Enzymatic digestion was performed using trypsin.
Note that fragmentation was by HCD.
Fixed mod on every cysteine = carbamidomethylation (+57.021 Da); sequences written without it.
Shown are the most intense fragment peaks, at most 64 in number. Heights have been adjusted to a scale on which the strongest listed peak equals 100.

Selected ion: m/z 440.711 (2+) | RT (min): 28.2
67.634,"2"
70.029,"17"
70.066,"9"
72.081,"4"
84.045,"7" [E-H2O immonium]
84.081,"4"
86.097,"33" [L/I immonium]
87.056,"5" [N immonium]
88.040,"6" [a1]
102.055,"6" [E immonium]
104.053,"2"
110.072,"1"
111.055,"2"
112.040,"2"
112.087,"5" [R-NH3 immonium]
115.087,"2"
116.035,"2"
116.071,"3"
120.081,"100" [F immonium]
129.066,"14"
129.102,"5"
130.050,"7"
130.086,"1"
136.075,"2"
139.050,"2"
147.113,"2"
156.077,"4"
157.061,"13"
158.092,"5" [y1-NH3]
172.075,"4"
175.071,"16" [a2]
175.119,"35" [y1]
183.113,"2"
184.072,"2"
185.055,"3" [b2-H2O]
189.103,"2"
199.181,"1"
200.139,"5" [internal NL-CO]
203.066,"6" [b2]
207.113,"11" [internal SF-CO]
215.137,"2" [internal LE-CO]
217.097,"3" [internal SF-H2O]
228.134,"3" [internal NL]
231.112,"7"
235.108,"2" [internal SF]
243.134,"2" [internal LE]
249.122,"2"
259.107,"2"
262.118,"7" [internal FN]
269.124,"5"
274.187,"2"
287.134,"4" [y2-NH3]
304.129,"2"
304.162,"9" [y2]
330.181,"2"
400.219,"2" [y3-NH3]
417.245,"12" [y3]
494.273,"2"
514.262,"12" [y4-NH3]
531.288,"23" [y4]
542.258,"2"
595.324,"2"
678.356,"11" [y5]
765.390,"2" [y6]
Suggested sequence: DSFNLER 99%
Monoisotopic mass: 879.4086 Da
Matched intensity: 71%
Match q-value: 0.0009